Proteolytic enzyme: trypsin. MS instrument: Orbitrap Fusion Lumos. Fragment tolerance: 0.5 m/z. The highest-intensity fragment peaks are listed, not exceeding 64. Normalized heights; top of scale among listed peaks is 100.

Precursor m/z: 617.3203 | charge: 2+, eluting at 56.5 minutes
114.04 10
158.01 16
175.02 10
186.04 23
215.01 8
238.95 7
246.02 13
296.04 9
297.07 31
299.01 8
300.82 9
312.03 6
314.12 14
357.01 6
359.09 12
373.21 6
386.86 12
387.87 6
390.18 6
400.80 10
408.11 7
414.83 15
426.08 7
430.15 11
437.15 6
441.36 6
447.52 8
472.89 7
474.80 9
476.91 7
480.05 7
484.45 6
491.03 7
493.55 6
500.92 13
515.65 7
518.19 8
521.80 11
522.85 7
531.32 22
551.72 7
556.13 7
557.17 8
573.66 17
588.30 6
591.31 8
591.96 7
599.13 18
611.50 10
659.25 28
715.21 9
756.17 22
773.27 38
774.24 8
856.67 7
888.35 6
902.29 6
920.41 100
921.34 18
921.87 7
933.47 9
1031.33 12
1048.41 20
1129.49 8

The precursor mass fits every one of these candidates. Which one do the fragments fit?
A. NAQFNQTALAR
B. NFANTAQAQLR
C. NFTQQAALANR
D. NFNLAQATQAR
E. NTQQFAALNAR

(A)

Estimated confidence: confident
Identified fragments:
158.01,a2 or y1-NH3
175.02,y1
186.04,b2
246.02,y2
296.04,b3-H2O
297.07,b3-NH3
314.12,b3
359.09,y3
430.15,y4
531.32,y5
557.17,b5-H2O
659.25,y6
773.27,y7
774.24,y7 13C
902.29,y8-H2O
920.41,y8
921.34,y8 13C
1031.33,y9-NH3 or a10
1048.41,y9